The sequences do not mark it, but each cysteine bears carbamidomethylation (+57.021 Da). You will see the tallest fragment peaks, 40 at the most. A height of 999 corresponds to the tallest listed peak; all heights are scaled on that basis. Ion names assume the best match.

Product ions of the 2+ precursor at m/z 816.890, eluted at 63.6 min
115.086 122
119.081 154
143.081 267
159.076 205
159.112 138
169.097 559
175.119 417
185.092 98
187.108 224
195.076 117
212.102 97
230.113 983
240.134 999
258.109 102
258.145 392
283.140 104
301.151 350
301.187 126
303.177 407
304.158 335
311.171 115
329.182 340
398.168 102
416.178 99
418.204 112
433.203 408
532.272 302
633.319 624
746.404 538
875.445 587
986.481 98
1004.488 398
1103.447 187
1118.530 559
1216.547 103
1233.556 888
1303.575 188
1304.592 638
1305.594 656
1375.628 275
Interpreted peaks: y1 +R = 175.119, y2 +E = 304.158, y3 +E = 433.203, y4 +V = 532.272, y5 +T = 633.319, y6 +L = 746.404, y7 +E = 875.445, y8 +E = 1004.488, y9 +N = 1118.530, y10 +D = 1233.556, y11 +A = 1304.592, y12 +A = 1375.628, b2 +VS = 187.108, b3 +A = 258.145, b4 +A = 329.182, y3-NH3 = 416.178, y8-H2O = 986.481, b2-H2O = 169.097, b3-H2O = 240.134, b4-H2O = 311.171, a2 = 159.112, a4 = 301.187, int(AA-CO) = 115.086, int(AA) = 143.081, int(SA) = 159.076, int(SAA-H2O) = 212.102, int(SAA) = 230.113, int(AAD) = 258.109, int(SAAA) = 301.151, y11 13C = 1305.594
Proposed sequence: VSAAADNEELTVEER [99%]
Mods: none | Elemental formula: C66H109N19O29 | Calculated monoisotopic mass: 1631.7639 Da | Measured neutral mass: 1631.765 Da

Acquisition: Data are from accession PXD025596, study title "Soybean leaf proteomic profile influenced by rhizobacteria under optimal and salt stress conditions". Sample origin: Glycine max. Sample details: material: leaf; setting: growth chamber, vermiculite; time: 28 days after planting. The proteins had been digested by trypsin. Instrument = Q Exactive HF.